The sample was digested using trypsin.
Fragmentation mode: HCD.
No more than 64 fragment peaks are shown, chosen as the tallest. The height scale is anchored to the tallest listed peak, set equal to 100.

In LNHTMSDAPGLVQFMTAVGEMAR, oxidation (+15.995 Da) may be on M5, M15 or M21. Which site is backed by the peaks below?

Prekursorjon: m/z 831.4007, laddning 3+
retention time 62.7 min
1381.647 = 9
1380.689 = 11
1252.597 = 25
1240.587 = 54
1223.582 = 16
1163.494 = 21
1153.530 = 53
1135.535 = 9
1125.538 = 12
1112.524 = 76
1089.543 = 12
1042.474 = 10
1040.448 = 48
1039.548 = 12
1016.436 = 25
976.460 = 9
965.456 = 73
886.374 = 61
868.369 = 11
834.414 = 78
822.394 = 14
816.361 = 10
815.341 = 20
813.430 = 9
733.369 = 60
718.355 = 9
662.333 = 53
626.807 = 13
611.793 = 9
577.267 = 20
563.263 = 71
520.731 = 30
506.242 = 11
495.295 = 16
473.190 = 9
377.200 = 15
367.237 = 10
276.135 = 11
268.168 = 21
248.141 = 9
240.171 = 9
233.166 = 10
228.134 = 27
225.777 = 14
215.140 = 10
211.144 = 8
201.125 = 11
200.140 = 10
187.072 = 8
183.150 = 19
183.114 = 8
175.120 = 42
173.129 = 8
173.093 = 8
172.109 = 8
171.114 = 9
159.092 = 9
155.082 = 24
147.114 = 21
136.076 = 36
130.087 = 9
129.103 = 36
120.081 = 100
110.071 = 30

Take b8 at 886.374, y10 at 1112.524 and y11 at 1240.587: this evidence fits M5 and not M15. Looking at y8 at 834.414, y9 at 965.456 and y10 at 1112.524, the match is with M5, not with M21. The modification is on M5: LNHTM(ox)SDAPGLVQFMTAVGEMAR.

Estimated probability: 90%
Assigned peaks: 120.08 is imm. F; 834.41 is y8; 1112.52 is y10; 965.46 is y9; 563.26 is y5; 886.37 is b8; 733.37 is y7; 1240.59 is y11; 662.33 is y6; 1153.53 is b11; 1040.45 is b10; 175.12 is y1; 110.07 is imm. H; 520.73 is b10^2; 228.13 is b2; 1252.60 is b12; 155.08 is int(PG); 268.17 is int(PGL); 577.27 is b11^2; 815.34 is b7; 495.30 is int(PGLVQ); 377.20 is y3; 626.81 is b12^2; 1089.54 is b11-CH4SO; 1125.54 is a11; 868.37 is b8-H2O; 276.14 is int(QF); 506.24 is y4; 367.24 is int(PGLV); 200.14 is a2; 248.14 is int(QF-CO); 1135.54 is b11-H2O; 611.79 is y11-H2O^2; 171.11 is int(GL); 718.36 is y13-NH3^2; 187.07 is int(DA); 173.09 is int(TA)